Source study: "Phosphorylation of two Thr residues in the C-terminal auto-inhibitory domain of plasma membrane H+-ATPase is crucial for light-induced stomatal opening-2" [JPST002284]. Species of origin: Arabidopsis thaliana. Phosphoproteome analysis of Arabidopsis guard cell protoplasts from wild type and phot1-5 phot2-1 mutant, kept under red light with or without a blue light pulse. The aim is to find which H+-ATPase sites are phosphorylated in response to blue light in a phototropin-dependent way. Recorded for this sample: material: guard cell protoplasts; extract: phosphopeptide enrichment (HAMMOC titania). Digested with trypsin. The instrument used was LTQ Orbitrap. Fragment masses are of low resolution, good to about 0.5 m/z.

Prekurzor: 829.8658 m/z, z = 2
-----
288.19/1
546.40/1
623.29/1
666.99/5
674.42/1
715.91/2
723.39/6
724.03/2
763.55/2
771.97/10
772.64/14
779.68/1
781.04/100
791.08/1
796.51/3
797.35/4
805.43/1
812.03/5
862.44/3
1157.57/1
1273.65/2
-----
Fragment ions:
546.40: y4
674.42: y5
862.44: y7
772.64: y13²⁺
797.35: b7
666.99: y12-H3PO4²⁺
723.39: y13-H3PO4²⁺
763.55: y13-H2O²⁺
1273.65: b12-H3PO4
781.04: precursor-H3PO4²⁺
Sequences that fit: {"DLSAS[Phospho]QDSTKEELR": "80%", "DLS[Phospho]ASQDSTKEELR": "15%"}
Observed mass: 1657.717 Da